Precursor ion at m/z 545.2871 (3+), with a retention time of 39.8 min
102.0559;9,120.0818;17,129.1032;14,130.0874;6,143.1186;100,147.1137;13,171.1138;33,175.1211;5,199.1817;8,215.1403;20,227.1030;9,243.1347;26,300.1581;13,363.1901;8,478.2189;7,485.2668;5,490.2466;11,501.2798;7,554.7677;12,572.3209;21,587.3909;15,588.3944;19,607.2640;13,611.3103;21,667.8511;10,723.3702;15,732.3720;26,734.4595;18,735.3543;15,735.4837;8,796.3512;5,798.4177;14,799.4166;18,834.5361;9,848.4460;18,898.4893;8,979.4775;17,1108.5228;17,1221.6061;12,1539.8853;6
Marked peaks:
147.1137 → y1
363.1901 → y3
478.2189 → y4
607.2640 → y5
735.3543 → y6
848.4460 → y7
979.4775 → y8
490.2466 → y8++
1108.5228 → y9
554.7677 → y9++
1221.6061 → y10
611.3103 → y10++
667.8511 → y11++
732.3720 → y12++
171.1138 → b2
300.1581 → b3
129.1032 → y1-H2O
130.0874 → y1-NH3
723.3702 → y12-H2O++
143.1186 → a2
215.1403 → LE-CO internal
243.1347 → LE internal
485.2668 → ELLE internal
102.0559 → imm(E)
Potential peptides:
1. GLELLEMLKEDSEK [almost certain, 99%]
Theoretical neutral mass: 1632.8280 Da | Precursor error: +7.0 ppm | Explained intensity: 70% | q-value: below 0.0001 | Measured neutral mass: 1632.839 Da | Order not shown by the fragments: G1-L2, S12-E13
Probably mixed in: RGSLSAPEVFSLLVR/3 at m/z 544.32, with y1 175.1211, b5 501.2798, b6 572.3209, y5 587.3909, y6 734.4595, b8 798.4177

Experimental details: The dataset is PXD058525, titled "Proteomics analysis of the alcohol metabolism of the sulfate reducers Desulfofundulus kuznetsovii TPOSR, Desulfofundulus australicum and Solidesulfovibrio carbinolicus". The sample: material: cells; genotype: wild type; treatment: electron donor: methanol; dose: 20 mM; medium: sulfate basal medium with cobalt and vitamin B12; time: mid-exponential phase. Proteolysis: trypsin. The measurements used Orbitrap Exploris 480 as the mass spectrometer and HCD for fragmentation.